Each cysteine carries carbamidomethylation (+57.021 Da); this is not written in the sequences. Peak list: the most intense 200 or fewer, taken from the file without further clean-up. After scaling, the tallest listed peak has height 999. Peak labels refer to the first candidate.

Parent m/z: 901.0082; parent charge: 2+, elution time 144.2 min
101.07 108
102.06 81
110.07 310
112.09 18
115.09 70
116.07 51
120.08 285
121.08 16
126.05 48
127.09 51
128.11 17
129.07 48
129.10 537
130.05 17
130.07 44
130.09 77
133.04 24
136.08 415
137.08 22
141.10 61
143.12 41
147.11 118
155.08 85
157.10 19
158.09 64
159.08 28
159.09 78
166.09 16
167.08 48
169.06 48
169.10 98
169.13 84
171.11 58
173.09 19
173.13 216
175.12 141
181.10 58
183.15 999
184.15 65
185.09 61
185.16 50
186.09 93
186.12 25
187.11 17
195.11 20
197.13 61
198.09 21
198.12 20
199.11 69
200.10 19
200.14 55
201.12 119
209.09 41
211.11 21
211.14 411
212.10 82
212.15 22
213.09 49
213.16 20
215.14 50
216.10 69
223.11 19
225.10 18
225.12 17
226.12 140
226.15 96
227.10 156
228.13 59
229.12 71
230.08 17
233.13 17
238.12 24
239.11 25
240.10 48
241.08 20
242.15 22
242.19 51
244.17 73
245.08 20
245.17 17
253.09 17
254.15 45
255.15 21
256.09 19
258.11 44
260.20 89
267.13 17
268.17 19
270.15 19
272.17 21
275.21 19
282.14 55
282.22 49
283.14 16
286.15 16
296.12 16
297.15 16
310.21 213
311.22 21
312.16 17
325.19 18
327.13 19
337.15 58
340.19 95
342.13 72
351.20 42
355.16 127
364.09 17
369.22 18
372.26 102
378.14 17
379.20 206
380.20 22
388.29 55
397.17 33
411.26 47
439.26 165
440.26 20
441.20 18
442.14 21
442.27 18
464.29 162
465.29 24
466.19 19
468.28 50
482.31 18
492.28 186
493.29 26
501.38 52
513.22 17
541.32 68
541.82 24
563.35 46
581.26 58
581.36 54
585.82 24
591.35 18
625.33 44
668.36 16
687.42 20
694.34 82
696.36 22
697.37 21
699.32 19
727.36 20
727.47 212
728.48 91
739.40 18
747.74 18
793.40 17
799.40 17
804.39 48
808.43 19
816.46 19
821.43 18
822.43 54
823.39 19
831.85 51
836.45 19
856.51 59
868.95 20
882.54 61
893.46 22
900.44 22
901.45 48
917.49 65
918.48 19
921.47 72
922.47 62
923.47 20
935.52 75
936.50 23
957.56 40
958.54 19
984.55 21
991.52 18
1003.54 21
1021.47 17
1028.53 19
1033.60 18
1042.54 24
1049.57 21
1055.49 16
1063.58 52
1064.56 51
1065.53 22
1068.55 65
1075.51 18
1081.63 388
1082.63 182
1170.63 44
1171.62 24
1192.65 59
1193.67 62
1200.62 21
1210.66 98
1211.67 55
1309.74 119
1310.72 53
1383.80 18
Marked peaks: 147.11 y1; 260.20 y2; 388.29 y3; 501.38 y4; 727.47 y6; 856.51 y7; 1081.63 y9; 541.32 y9++; 1210.66 y10; 1309.74 y11; 282.14 b3; 379.20 b4; 492.28 b5; 591.35 b6; 129.10 y1-H2O; 130.09 y1-NH3; 242.19 y2-H2O; 1192.65 y10-H2O; 155.08 a2; 254.15 a3; 351.20 a4; 464.29 a5; 563.35 a6; 101.07 imm Q; 102.06 imm E; 380.20 b4 13C; 465.29 a5 13C; 493.29 b5 13C; 541.82 y9++ 13C; 728.48 y6 13C; 1082.63 y9 13C; 1211.67 y10 13C
Peptide call: [Gln->pyro-Glu]-QAVPIVEPQEPEIKLK 99%
Molecular formula: C83H137N19O25 | Calculated mass: 1800.0033 Da | Mass error: -0.8 ppm | Explained intensity: 27% | Protein match: Transcription factor 20 (TCF20, Q9UGU0) | Protein positions: 1600-1615 | Precursor neutral mass: 1800.002 Da

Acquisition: Organism: Homo sapiens. Sample details: material: peripheral blood mononuclear cells; treatment: inflammatory stimulation plus dexamethasone; extract: nuclear proteins; method: Q Exactive LC-MS/MS. Proteins were cut into peptides with trypsin. Fragmentation was done with HCD.